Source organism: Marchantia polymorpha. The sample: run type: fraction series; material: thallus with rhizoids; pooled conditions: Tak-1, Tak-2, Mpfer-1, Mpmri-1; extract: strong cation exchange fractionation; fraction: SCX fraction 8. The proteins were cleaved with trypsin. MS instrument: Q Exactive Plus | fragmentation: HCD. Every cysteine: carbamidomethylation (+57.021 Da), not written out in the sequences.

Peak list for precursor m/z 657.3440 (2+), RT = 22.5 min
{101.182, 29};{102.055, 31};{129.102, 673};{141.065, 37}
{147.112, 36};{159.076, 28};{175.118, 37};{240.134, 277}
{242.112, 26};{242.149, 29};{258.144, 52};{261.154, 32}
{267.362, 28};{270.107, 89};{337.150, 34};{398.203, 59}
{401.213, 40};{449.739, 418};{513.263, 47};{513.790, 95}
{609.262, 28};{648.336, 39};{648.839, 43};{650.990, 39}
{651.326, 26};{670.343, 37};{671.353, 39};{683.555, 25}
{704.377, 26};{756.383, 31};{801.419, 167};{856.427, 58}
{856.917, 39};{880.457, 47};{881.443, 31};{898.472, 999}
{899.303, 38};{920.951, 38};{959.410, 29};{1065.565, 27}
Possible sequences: {"GTEKPPASLGSNR": 0.99}
Calculated monoisotopic mass: 1312.6735 Da
Precursor error: -0.1 ppm
Share of listed intensity explained: 65%
Cleavages seen: 5 of 12
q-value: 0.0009
Protein: Guanosine nucleotide diphosphate dissociation inhibitor (AXG93_4620s1770, A0A176VYM0)
Location: 57-69
Precursor neutral mass: 1312.673 Da
Residues whose order the peaks leave open: G1-T2, P6-N12
Explained peaks: 102.055 immonium E, 141.065 b2-H2O, 159.076 b2, 175.118 y1, 240.134 internal EK-H2O, 258.144 internal EK, 270.107 b3-H2O, 398.203 b4-H2O, 401.213 y8 2+, 449.739 y9 2+, 513.263 b5, 513.790 y10 2+, 648.336 p-H2O 2+, 648.839 p-H2O 2+ isotope, 801.419 y8, 880.457 y9-H2O, 881.443 y9-NH3, 898.472 y9